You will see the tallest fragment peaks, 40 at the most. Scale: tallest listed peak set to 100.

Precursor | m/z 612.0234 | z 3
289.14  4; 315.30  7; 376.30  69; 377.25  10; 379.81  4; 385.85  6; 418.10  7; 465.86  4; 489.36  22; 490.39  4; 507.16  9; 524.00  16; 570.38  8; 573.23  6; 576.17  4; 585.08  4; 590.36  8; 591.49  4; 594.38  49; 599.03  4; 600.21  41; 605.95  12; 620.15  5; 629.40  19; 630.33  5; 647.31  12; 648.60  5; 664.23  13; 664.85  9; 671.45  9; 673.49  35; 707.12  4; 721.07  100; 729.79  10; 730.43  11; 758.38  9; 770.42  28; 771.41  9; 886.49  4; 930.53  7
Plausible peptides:
* [TMT6plex]-NLLTVC[Carbamidomethyl]QEGTLK[TMT6plex] | 0.99
Modified residues: a TMT 6/10/11-plex tag on the N-terminus, carbamidomethylation on C6 and a TMT 6/10/11-plex tag on K12 | Elemental formula: C74[13C]8H142N18[15N]2O24S | Precursor error: +2.6 ppm | Intensity explained: 73% | Cleavages seen: 8 of 11 | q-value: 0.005 | Measured neutral mass: 1833.048 Da | Specificity: one end was not made by the enzyme | Residues whose order the peaks leave open: N1-L3, Q7-E8
Ion assignments:
289.14  4 ?; 315.30  7 ?; 376.30  69 y_1; 377.25  10 y_1 isotope; 379.81  4 ?; 385.85  6 ?; 418.10  7 ?; 465.86  4 b_6^2; 489.36  22 y_2; 490.39  4 y_2 isotope; 507.16  9 ?; 524.00  16 y_7-18^2; 570.38  8 b_3; 573.23  6 ?; 576.17  4 ?; 585.08  4 ?; 590.36  8 y_3; 591.49  4 ?; 594.38  49 b_8^2; 599.03  4 ?; 600.21  41 ?; 605.95  12 ?; 620.15  5 ?; 629.40  19 y_4-18; 630.33  5 y_4-18 isotope; 647.31  12 y_4; 648.60  5 ?; 664.23  13 ?; 664.85  9 ?; 671.45  9 b_4; 673.49  35 b_10^2; 707.12  4 ?; 721.07  100 b_11-18^2; 729.79  10 b_11^2; 730.43  11 ?; 758.38  9 y_5-18; 770.42  28 b_5; 771.41  9 b_5 isotope; 886.49  4 y_6-18; 930.53  7 b_6

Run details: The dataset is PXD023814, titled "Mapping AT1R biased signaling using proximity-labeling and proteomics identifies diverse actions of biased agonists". Sample source (organism): Homo sapiens. Sample conditions: material: cells (streptavidin-enriched proximity-labeled proteins); genotype: doxycycline-inducible AT1R-APEX overexpression; extract: biotin-streptavidin enrichment; method: TMT multiplexed labeling, Orbitrap. Proteolysis: trypsin. Note that fragmentation was by CID. Fragment masses are of low resolution, good to about 0.5 m/z.